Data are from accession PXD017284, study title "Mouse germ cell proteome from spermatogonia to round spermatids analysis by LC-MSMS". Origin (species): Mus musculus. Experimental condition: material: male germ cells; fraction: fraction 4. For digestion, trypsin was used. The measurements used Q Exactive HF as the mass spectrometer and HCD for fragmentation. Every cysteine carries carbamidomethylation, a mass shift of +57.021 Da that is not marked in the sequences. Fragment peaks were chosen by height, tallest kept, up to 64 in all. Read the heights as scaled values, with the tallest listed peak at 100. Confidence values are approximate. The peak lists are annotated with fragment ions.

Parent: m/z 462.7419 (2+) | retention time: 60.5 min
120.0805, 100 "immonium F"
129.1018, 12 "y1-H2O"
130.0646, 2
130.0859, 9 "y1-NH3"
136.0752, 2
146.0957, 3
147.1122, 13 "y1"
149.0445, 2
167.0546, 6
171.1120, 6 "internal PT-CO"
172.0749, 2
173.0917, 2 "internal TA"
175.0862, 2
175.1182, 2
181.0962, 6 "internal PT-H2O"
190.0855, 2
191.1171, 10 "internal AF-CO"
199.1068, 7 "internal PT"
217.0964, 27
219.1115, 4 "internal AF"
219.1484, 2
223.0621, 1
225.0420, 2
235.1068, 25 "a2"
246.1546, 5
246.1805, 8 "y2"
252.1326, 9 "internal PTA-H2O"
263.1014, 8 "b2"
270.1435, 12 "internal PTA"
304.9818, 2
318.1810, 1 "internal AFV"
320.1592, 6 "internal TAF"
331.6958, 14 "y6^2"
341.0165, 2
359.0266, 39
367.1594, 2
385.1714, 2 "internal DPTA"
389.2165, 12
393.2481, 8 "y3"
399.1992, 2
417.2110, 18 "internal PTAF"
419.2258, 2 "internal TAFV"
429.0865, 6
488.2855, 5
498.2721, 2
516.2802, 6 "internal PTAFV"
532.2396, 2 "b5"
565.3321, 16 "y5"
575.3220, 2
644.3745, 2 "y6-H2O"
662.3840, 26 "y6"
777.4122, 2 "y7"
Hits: {"FDPTAFVK": "firm"}
Molecular formula: C45H65N9O12
Monoisotopic mass: 923.4753 Da
Precursor mass error: -6.5 ppm
Backbone bonds with an ion: 6 of 7
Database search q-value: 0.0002
Protein: Centrosomal protein CCDC61 (Ccdc61, Q3UJV1)
Location: 341-348
Species: Mus musculus
Precursor neutral mass: 923.469 Da
Order not shown by the fragments: T4-A5